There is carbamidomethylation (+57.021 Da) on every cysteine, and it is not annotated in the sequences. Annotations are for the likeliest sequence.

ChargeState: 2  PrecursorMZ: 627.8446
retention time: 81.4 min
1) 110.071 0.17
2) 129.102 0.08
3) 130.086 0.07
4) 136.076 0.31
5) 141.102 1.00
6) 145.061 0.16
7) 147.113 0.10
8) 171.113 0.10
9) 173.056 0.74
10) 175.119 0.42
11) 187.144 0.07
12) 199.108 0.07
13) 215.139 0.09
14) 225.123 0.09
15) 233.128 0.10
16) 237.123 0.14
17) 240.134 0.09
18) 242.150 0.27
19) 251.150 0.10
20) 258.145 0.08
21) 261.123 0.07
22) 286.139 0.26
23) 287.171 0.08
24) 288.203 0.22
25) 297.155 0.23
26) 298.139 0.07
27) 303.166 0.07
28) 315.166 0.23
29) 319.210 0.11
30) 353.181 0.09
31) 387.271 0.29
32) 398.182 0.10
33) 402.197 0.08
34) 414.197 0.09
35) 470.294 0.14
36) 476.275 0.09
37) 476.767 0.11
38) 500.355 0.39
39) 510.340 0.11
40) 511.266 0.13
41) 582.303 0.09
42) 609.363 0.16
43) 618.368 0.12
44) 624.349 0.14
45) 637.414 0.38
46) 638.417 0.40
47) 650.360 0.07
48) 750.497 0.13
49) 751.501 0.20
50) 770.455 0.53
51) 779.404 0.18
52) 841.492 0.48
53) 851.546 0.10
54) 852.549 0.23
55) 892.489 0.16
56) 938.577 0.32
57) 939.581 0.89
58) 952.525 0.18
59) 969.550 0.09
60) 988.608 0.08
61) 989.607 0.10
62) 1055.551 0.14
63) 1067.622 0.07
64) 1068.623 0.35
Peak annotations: 147.11 [y1+]; 510.34 [y4+]; 770.46 [y6+]; 841.49 [y7+]; 969.55 [y8+]; 173.06 [b1+]; 286.14 [b2+]; 414.20 [b3+]; 129.10 [y1-H2O+]; 130.09 [y1-NH3+]; 952.53 [y8-NH3+]; 476.77 [y8-NH3++]; 145.06 [a1+]; 258.15 [a2+]; 297.16 [int. QAP]; 398.18 [int. PYH]; 511.27 [int. PYHL]; 624.35 [int. PYHLL]; 110.07 [H immonium]; 136.08 [Y immonium]
First choice: (+43.01)-ELQAPYHLLK
Estimated probability: 0.90
Other possibilities: none close
PTMs: carbamylation on the N-terminus | Monoisotopic mass: 1253.6768 Da | Precursor error: -1.7 ppm | Bonds covered: 6 of 9 | Measured neutral mass: 1253.675 Da | Stretches of unproven order: P5-Y6, H7-L9

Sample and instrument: Sample species: Phaffia rhodozyma. The sample: strain: CBS 6938; genotype: wild type; material: cells; time: 12 h culture; extract: K-ε-GG ubiquitin remnant peptide enrichment. The proteins underwent trypsin digestion. MS instrument: Q Exactive HF-X | fragmentation: HCD.